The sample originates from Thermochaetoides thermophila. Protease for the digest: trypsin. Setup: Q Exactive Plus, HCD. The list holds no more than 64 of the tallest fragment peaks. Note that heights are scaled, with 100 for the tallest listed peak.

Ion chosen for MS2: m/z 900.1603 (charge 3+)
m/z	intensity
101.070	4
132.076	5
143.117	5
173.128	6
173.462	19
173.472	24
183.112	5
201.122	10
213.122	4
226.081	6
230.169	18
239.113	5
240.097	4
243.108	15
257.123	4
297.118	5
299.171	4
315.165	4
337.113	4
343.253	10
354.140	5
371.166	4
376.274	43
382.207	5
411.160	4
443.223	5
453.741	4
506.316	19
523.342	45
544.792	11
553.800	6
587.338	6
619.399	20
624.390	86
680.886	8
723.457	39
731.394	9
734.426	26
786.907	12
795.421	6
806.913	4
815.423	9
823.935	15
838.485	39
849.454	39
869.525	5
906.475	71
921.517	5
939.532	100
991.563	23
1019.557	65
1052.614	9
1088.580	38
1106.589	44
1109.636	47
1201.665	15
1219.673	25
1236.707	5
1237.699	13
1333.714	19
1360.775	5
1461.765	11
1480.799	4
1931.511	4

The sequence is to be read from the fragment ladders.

Precursor m/z = 900.1603, charge = 3+, neutral mass = 2697.459 Da.

Reading from the C-terminal end, the y series starts at water plus a proton (19.018):
y1 376.274: +357.256 = K(+229.16)
y2 523.342: +147.068 = F
y3 624.390: +101.048 = T
y4 723.457: +99.067 = V
y5 838.485: +115.028 = D
y6 939.532: +101.047 = T
y7 1052.614: +113.082 = L/I
y8 1109.636: +57.022 = G
y9 1237.699: +128.063 = Q
Interval from the last y ion to the full peptide (MH+): 1460.77 = residues left unassigned

b series | from N-terminus | start H+ (1.007):
b1 343.253: +342.246 = L/I with the terminal +229.16
b2 506.316: +163.063 = Y
b3 619.399: +113.083 = L/I
b4 734.426: +115.027 = D
b5 849.454: +115.028 = D
b6 906.475: +57.021 = G
b7 1019.557: +113.082 = L/I
b8 1106.589: +87.032 = S
b9 1219.673: +113.084 = L/I
b10 1333.714: +114.041 = N
b11 1461.765: +128.051 = Q

The matching sequence is [TMT6plex]-LYLDDGISLNQQGITDVTFK[TMT6plex], which has a calculated mass of 2697.463 Da. The masses do not tell L from I, so that choice is not read from the ladders.

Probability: 99%
Peak labels:
101.070: Q immonium
173.128: IS-28 internal
183.112: IS-18 internal
201.122: IS internal
230.169: cleaved tag
243.108: NQ internal
257.123: QQ internal
299.171: QGI internal
315.165: SLN internal
343.253: b1
371.166: NQQ internal
376.274: y1
443.223: SLNQ internal
506.316: b2
523.342: y2
619.399: b3
624.390: y3
723.457: y4
731.394: y11-18^2
734.426: b4
838.485: y5
849.454: b5
906.475: b6
921.517: y6-18
939.532: y6
991.563: a7
1019.557: b7
1052.614: y7
1088.580: b8-18
1106.589: b8
1109.636: y8
1201.665: b9-18
1219.673: b9
1237.699: y9
1333.714: b10
1461.765: b11